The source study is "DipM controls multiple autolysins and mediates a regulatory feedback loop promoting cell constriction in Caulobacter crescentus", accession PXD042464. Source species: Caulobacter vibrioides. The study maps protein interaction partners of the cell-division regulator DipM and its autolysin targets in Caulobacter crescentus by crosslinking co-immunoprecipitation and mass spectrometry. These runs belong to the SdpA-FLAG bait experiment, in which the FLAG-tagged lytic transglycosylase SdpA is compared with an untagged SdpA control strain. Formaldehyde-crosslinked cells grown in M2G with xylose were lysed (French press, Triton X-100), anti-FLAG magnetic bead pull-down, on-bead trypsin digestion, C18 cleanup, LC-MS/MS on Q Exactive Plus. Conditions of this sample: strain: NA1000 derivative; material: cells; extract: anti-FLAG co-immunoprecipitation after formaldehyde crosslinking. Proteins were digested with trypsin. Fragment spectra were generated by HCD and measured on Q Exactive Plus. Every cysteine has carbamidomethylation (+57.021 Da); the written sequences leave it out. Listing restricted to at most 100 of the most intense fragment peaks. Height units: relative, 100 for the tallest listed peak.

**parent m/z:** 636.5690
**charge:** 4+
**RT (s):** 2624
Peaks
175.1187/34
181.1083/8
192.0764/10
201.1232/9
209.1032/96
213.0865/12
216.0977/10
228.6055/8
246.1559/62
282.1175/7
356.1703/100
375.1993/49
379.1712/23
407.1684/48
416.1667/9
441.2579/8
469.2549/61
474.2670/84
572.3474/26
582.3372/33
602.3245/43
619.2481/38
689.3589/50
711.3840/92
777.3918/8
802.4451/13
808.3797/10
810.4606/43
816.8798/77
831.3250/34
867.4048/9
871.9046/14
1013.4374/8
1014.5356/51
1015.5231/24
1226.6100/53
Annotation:
175.1187  y1 +R
246.1559  y2 +A
375.1993  y3 +E
474.2670  y4 +V
602.3245  y5 +Q
689.3589  y6 +S
802.4451  y7 +L
1014.5356  y9 +PD
1226.6100  y11 +PD
816.8798  y15²⁺
867.4048  y16²⁺ +T
209.1032  b2 +AH
356.1703  b3 +F
469.2549  b4 +I
582.3372  b5 +I
711.3840  b6 +E
810.4606  b7 +V
808.3797  y15-NH3²⁺
181.1083  a2
441.2579  a4
201.1232  internal VT
213.0865  internal PD
216.0977  internal SQ
407.1684  internal PGDH
619.2481  internal PGDHPD
Potential peptides: {"AHFIIEVTPGDHPDPDLSQVEAR": "confident"}
Modified residues: none
Chemical formula: C112H171N31O37
Calculated mass: 2542.2452 Da
Explained intensity: 86%
Bonds covered: 16 of 22
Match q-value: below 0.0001
Neutral mass: 2542.247 Da